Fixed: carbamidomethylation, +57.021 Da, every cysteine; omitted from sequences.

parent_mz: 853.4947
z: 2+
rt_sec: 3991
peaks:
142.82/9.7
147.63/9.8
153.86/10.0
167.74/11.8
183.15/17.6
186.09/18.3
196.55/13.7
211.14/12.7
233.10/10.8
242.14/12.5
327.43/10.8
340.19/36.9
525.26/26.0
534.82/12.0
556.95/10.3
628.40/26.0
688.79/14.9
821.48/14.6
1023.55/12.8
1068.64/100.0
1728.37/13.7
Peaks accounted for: 628.40 is y6, 1068.64 is y11, 534.82 is y11^2, 186.09 is b2, 525.26 is b5, 183.15 is internal PL-CO, 211.14 is internal PL, 340.19 is internal PLE
Proposed peptide: GQPLEIPGASKPGIITK
Match confidence: fairly high, 90%
Modifications: none
Mass error: -1.5 ppm
Share of listed intensity explained: 62%
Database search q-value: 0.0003

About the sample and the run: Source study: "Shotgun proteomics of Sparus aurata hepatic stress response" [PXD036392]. The sample analysed here came from Sparus aurata. Experimental condition: material: liver; trial: hypoxia; time: 48 h. For digestion, trypsin was used. The experiment used Q Exactive as its mass spectrometer.